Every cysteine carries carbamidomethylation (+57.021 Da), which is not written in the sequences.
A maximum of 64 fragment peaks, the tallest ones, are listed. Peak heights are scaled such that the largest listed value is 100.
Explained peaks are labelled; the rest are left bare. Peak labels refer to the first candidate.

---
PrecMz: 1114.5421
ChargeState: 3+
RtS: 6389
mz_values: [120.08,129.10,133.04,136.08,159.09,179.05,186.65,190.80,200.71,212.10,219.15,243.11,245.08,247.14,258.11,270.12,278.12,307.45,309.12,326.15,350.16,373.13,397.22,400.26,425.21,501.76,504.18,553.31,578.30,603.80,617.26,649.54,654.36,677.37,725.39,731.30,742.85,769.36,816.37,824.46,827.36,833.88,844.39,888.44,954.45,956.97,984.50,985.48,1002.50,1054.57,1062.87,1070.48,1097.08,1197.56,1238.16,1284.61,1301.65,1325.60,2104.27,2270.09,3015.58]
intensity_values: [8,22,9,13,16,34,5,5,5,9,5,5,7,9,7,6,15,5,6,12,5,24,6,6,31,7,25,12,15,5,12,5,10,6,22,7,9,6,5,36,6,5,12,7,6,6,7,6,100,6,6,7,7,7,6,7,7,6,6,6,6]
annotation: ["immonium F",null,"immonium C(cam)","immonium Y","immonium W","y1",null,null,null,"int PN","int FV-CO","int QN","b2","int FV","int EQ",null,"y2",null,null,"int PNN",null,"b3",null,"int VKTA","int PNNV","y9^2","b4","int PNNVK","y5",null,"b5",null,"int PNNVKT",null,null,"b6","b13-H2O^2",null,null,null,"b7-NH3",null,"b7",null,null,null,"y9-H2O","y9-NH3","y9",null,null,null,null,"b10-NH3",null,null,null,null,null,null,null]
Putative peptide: DEQMLNIQNKNSSYFVEWIPNNVKTAVC (good, 90%)
Modifications: only the fixed ones; Chemical formula: C146H225N39O47S2; Theoretical neutral mass: 3340.5856 Da; Precursor error: +5.6 ppm; Share of listed intensity explained: 65%; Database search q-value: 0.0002; Neutral mass: 3340.604 Da

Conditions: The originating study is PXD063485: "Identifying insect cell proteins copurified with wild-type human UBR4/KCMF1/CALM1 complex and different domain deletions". This sample is of Trichoplusia ni origin. Recorded for this sample: strain: High Five cells; material: purified recombinant human UBR4/KCMF1/CALM1 complex with copurified insect proteins; extract: HisTrap affinity and size-exclusion purification. The peptides come from proteins digested with Asp-N. Run on Orbitrap Exploris 480, fragmented with HCD.